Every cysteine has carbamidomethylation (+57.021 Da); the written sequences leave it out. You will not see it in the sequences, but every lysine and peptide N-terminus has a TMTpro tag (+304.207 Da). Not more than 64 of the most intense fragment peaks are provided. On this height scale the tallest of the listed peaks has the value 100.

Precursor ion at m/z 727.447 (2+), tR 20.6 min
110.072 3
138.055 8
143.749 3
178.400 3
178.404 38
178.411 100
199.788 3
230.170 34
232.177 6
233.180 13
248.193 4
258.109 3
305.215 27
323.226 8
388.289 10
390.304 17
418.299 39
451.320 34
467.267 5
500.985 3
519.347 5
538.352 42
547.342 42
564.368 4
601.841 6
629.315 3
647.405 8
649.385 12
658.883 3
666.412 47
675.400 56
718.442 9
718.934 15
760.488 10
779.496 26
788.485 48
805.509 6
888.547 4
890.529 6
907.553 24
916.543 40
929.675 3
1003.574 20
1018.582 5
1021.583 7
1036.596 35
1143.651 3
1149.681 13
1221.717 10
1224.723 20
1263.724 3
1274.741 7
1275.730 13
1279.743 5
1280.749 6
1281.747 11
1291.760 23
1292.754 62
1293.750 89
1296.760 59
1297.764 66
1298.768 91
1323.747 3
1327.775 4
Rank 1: LEQIQSK
Confidence in the match: 0.99
Other candidates: n/a
Modified residues: only the fixed ones | Explained intensity: 43% | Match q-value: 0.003 | Source protein: Activating transcription factor 7-interacting protein 1 (ATF7IP, Q6VMQ6) | Location: 326-332 | Taxon: Homo sapiens | Order not fixed by the main ion series: none
Matched peaks: 451.32 [y1] | 538.35 [y2] | 666.41 [y3] | 779.50 [y4] | 907.55 [y5] | 1036.60 [y6] | 418.30 [b1] | 547.34 [b2] | 675.40 [b3] | 788.49 [b4] | 916.54 [b5] | 1003.57 [b6] | 649.39 [y3-NH3] | 890.53 [y5-NH3] | 1018.58 [y6-H2O] | 390.30 [a1] | 519.35 [a2] | 647.41 [a3] | 760.49 [a4] | 888.55 [a5] | 718.44 [precursor-H2O^2] | 718.93 [precursor-NH3^2] | 305.22 [whole tag]

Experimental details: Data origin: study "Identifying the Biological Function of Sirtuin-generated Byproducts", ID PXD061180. The biological material was derived from Homo sapiens. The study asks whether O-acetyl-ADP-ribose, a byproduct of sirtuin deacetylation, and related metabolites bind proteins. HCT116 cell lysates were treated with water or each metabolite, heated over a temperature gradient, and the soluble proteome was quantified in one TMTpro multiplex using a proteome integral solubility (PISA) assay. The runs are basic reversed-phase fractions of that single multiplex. Sample conditions: strain: HCT116; material: cell lysate; extract: soluble fraction after 48-58 °C heat gradient; multiplexed treatments: water control, O-acetyl-ADP-ribose, ADP-ribose, nicotinamide, NAD, AMP (1 mM each). Digest: trypsin. The mass spectrometer used was Orbitrap Fusion Lumos, with HCD as the fragmentation method.